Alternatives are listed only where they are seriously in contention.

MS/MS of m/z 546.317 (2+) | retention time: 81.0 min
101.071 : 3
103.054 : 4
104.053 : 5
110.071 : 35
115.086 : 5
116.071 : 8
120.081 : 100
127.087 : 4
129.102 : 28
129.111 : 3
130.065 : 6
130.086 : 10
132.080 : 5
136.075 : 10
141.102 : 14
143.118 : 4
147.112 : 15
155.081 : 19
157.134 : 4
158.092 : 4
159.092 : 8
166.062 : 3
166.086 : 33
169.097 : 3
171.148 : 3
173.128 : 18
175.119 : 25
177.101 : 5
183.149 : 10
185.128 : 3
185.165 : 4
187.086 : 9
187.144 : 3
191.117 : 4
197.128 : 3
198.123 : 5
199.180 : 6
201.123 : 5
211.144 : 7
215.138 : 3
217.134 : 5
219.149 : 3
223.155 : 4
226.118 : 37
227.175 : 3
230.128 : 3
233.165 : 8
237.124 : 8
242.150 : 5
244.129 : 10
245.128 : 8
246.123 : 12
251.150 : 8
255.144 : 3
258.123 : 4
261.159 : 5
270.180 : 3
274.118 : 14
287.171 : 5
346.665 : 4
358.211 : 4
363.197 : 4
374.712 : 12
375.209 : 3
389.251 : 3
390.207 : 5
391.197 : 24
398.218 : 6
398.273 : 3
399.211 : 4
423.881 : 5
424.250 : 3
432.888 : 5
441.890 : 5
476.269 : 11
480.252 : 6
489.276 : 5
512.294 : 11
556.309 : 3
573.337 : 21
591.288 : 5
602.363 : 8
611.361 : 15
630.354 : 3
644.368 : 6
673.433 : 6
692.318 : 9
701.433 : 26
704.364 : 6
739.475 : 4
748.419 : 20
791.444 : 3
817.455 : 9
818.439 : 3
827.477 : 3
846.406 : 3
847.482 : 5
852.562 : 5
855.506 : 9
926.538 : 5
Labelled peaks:
y1	166.086
y2	237.124
y4	391.197
b4	398.273
b6	602.363
b7	701.433
b9	855.506
b10	926.538
b2-NH3	169.097
PGA internal	226.118
GVL internal	270.180
imm. F	120.081
Peptide candidates:
  KGVLFGVPGAF (0.98)
Mods: none
Theoretical neutral mass: 1090.6175 Da
From protein: Peroxiredoxin-5, mitochondrial (PRDX5, P30044)
Location: 86-96
Species: Homo sapiens
Precursor neutral mass: 1090.619 Da
Order not fixed by the main ion series: K1-L4, F5-G6, P8-G9

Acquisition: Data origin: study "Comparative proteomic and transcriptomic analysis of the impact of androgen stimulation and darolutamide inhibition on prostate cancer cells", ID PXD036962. Organism: Homo sapiens. Recorded for this sample: strain: VCaP; material: prostate cancer cell line. The proteins underwent trypsin digestion. Which instrument and fragmentation? Q Exactive Plus and HCD.